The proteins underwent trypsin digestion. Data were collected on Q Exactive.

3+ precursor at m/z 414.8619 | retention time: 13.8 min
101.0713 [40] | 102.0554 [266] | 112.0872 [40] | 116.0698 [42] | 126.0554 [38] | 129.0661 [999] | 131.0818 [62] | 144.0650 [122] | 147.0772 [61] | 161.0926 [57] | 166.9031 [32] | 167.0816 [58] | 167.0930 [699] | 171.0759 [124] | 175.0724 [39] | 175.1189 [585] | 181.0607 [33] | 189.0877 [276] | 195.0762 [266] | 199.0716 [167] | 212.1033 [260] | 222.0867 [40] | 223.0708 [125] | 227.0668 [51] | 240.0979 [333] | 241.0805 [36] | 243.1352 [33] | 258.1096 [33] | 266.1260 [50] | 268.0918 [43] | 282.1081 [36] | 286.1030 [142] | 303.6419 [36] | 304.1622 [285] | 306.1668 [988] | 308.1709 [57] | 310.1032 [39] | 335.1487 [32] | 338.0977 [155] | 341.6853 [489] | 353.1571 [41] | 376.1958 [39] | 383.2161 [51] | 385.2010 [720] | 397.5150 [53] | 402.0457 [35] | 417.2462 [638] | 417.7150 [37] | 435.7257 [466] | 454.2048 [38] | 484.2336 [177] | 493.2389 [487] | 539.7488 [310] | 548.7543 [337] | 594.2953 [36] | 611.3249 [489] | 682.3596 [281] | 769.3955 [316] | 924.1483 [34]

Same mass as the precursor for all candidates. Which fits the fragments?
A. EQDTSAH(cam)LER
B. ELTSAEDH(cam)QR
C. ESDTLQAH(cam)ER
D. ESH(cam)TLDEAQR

Answer: A
A count of matched b and y ions gives 12 for A, 2 for B, 2 for C and 1 for D.

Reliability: 0.90
Interpreted peaks:
- immonium Q, 101.07
- a1, 102.06
- immonium R-NH3, 112.09
- internal-TS-CO, 161.09
- internal-TS-H2O, 171.08
- y1, 175.12
- internal-TS, 189.09
- b2-H2O, 240.10
- b2-NH3, 241.08
- internal-LE, 243.14
- b2, 258.11
- internal-AH(cam), 266.13
- y2, 304.16
- y4++, 306.17
- internal-H(cam)L, 308.17
- internal-SAH(cam)-H2O, 335.15
- y5++, 341.69
- internal-SAH(cam), 353.16
- y6-H2O++, 376.20
- y6++, 385.20
- y3, 417.25
- y7++, 435.73
- internal-TSAH(cam), 454.20
- y8-H2O++, 484.23
- y8++, 493.24
- y9-NH3++, 548.75
- y4-NH3, 594.30
- y4, 611.32
- y5, 682.36
- y6, 769.40